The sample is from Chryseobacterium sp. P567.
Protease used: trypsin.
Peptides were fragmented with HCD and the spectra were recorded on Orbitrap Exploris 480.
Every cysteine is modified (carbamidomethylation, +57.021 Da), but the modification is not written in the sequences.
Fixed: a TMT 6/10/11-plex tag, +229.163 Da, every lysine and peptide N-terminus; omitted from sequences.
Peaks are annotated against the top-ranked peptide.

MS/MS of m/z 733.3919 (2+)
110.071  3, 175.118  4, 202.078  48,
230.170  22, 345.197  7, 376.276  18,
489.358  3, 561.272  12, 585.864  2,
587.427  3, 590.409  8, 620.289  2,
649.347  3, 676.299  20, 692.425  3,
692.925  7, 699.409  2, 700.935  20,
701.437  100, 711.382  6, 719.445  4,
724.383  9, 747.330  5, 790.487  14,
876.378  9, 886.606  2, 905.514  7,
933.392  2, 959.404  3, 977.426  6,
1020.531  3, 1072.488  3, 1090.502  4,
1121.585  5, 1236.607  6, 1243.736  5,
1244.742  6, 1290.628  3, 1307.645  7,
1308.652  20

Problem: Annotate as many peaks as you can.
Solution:
ion	m/z
y1	376.28
y2	489.36
y3	590.41
y4	719.45
y5	790.49
y6	905.51
y7	1020.53
y8	1121.59
b1	345.20
b3	561.27
b4	676.30
b5	747.33
b6	876.38
b7	977.43
b8	1090.50
y4-H2O	701.44
b7-H2O	959.40
b8-H2O	1072.49
prec-H2O^2+	724.38
intact tag	230.17

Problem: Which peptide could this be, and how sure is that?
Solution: N(+0.98)TDDAETIK
Confidence: very strong, 99%

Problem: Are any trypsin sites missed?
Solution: Missed sites: 0.

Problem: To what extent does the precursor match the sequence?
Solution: Theory gives m/z 733.3930; the error is then -1.4 ppm.

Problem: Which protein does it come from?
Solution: Guanylate kinase (gmk, A0A411DKA2, Chryseobacterium indologenes), residues 137 to 145 (not unique: other genes encoding it, 1).

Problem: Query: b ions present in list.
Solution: b1, b3, b4, b5, b6, b7 and b8.